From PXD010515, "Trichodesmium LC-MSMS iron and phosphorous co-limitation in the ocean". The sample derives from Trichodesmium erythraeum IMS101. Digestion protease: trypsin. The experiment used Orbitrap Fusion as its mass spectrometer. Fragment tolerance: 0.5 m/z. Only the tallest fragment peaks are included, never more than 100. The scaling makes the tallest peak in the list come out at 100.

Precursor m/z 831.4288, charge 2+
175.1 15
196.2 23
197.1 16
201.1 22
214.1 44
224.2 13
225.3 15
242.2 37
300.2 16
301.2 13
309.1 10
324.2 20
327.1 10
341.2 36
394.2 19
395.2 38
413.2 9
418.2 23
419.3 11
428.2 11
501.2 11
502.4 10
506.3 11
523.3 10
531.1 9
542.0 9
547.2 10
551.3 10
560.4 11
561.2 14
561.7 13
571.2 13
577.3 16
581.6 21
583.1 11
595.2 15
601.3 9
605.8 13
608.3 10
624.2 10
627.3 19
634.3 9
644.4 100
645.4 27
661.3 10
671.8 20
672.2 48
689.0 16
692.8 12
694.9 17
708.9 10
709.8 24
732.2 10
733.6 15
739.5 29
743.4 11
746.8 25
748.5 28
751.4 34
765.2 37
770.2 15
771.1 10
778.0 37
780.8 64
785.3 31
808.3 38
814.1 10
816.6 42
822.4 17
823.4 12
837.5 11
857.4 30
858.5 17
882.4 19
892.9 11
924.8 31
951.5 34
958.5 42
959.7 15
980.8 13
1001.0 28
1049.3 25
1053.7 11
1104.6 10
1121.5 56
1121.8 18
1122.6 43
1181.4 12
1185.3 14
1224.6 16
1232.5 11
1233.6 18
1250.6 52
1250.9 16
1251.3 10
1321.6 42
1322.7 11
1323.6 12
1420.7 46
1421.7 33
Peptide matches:
1. QIVAEYTNVPEKDR (0.99)
Calculated monoisotopic mass: 1660.8420 Da
Error: +0.6 ppm
Explained intensity: 37%
Neutral mass: 1660.843 Da
Peak annotations: 175.1 (y1); 418.2 (y3); 547.2 (y4); 644.4 (y5); 743.4 (y6); 857.4 (y7); 958.5 (y8); 1121.5 (y9); 561.2 (y9^2); 1250.6 (y10); 1321.6 (y11); 661.3 (y11^2); 1420.7 (y12); 242.2 (b2); 341.2 (b3); 224.2 (b2-H2O); 324.2 (b3-NH3); 394.2 (b4-H2O); 395.2 (b4-NH3); 523.3 (b5-H2O); 214.1 (a2); 822.4 (precursor-H2O^2); 645.4 (y5 iso1); 858.5 (y7 iso1); 959.7 (y8 iso1); 1322.7 (y11 iso1); 1421.7 (y12 iso1)